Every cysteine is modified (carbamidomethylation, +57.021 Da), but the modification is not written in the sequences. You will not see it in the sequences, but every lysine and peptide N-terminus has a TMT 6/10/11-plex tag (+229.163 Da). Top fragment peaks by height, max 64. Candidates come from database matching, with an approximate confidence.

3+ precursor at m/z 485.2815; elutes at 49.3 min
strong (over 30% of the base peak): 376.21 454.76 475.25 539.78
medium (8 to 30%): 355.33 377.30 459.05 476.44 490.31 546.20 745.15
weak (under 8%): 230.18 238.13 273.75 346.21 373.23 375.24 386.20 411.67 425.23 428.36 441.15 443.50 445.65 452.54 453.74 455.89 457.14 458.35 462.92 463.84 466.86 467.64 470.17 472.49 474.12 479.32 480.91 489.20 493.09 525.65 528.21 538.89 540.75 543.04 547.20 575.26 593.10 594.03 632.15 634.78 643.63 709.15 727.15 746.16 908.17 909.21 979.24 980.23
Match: GTDELYAVK
Confidence: almost certain
PTMs: only the fixed ones
Chemical formula: C60[13C]8H110N12[15N]2O20
Mass error: -0.2 ppm
Matched intensity: 82%
Bonds covered: 4 of 8
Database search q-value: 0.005
Source protein: Protein kinase C beta type (Prkcb, P68404)
Protein positions: 363-371
Labelled peaks: 273.75 (y3^2+), 355.33 (y4^2+), 373.23 (b5^2+), 376.21 (y1), 377.30 (y1 iso1), 454.76 (b6^2+), 457.14 (y2-18), 475.25 (y2), 479.32 (precursor-18^3+), 490.31 (b7^2+), 539.78 (b8^2+), 546.20 (y3), 547.20 (y3 iso1), 745.15 (b5), 746.16 (b5 iso1), 908.17 (b6), 909.21 (b6 iso1), 979.24 (b7), 980.23 (b7 iso1)

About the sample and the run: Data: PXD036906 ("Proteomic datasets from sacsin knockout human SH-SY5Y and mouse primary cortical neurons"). The specimen is from Mus musculus. Protease used: trypsin. Peptides were fragmented with CID. Low-resolution MS/MS; allow 0.5 m/z on fragment masses.